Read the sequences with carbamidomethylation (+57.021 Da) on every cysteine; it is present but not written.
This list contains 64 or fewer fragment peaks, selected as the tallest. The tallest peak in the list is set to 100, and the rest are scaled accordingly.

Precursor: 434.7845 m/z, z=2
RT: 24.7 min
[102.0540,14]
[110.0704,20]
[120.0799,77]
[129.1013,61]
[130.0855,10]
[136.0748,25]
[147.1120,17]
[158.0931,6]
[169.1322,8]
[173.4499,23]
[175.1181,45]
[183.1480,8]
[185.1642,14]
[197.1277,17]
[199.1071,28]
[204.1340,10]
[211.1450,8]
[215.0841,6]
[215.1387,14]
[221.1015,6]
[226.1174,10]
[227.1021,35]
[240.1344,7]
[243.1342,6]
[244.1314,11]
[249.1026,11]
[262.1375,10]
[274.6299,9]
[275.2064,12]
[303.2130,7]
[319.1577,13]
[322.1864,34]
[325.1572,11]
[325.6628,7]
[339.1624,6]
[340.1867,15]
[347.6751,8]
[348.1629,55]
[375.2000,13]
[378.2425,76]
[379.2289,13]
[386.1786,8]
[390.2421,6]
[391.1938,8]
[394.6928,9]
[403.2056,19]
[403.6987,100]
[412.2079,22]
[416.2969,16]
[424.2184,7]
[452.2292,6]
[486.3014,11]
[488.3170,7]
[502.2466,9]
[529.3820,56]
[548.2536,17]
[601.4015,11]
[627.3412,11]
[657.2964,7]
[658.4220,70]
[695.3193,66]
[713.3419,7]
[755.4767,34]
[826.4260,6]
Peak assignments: 175.1181 -> y1 +R, 303.2130 -> y2 +K, 416.2969 -> y3 +L, 529.3820 -> y4 +L, 658.4220 -> y5 +E, 755.4767 -> y6 +P, 378.2425 -> y6^2, 211.1450 -> b2 +LP, 340.1867 -> b3 +E, 158.0931 -> y1-NH3, 183.1480 -> a2, 102.0540 -> immonium E
Peptide call: LPELLKR
Confidence in the match: high
Alternatives: nothing close
Mods: none
Chemical formula: C40H73N11O10
Backbone bonds with an ion: 6 of 6
Organism: Fusobacterium nucleatum
Observed mass: 867.554 Da
Order not shown by the fragments: none

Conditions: Sample origin: Fusobacterium nucleatum subsp. nucleatum ATCC 23726. Enzyme: trypsin. Data were collected with HCD fragmentation on Orbitrap Fusion.